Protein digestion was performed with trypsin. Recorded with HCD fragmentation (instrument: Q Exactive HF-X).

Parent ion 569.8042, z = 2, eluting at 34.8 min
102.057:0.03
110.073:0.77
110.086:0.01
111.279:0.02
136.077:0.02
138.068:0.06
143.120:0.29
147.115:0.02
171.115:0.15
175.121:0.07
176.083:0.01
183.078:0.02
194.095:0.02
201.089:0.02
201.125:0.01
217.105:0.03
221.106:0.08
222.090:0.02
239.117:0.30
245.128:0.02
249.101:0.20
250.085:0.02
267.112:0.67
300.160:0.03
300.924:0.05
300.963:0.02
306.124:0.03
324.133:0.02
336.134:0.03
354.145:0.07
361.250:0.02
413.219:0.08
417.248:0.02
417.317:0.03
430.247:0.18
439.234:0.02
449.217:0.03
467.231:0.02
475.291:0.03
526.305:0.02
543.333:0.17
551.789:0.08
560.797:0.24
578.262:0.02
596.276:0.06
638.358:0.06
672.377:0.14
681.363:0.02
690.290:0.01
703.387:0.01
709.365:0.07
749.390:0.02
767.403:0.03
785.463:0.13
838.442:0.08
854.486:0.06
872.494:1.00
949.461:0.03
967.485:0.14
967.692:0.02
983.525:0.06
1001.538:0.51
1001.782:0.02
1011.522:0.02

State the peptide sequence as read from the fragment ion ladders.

A neutral mass of 1137.594 Da follows from the precursor at m/z 569.8042 with charge 2+.

Take water plus a proton (19.018) as the start and read the y series from the C-terminus:
y1 175.121: +156.103 = R
y 430.247: +255.126 = a stretch of undetermined residues
y 543.333: +113.086 = L/I
y 672.377: +129.044 = E
y 785.463: +113.086 = L/I
y 872.494: +87.031 = S
y 1001.538: +129.044 = E
Last y -> MH+ (whole peptide): 137.06 = H

For the b series, read from the N-terminus and start from a proton (1.007):
b2 267.112: +266.105 = a gap that may be E + H (this step gives no order)
b3 354.145: +87.033 = S
b4 467.231: +113.086 = L/I
b5 596.276: +129.045 = E
b6 709.365: +113.089 = L/I

From these steps alone: HESLEL{255.126}R. Each L may be isoleucine.

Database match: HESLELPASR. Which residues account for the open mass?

Gap 255.126 -> PAS (255.122)
Total: 1137.578 Da calculated, 1137.594 Da from the precursor.

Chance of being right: 0.99
Matched peaks: 175.121 (y1 +R), 430.247 (y4 +PAS), 543.333 (y5 +L), 672.377 (y6 +E), 785.463 (y7 +L), 872.494 (y8 +S), 1001.538 (y9 +E), 267.112 (b2 +HE), 354.145 (b3 +S), 467.231 (b4 +L), 596.276 (b5 +E), 709.365 (b6 +L), 439.234 (b8++ +PA), 245.128 (y2-NH3), 413.219 (y4-NH3), 526.305 (y5-NH3), 854.486 (y8-H2O), 983.525 (y9-H2O), 249.101 (b2-H2O), 336.134 (b3-H2O), 449.217 (b4-H2O), 578.262 (b5-H2O), 239.117 (a2), 681.363 (a6), 560.797 (precursor-H2O++), 201.125 (SL internal), 102.057 (E immonium), 110.073 (H immonium)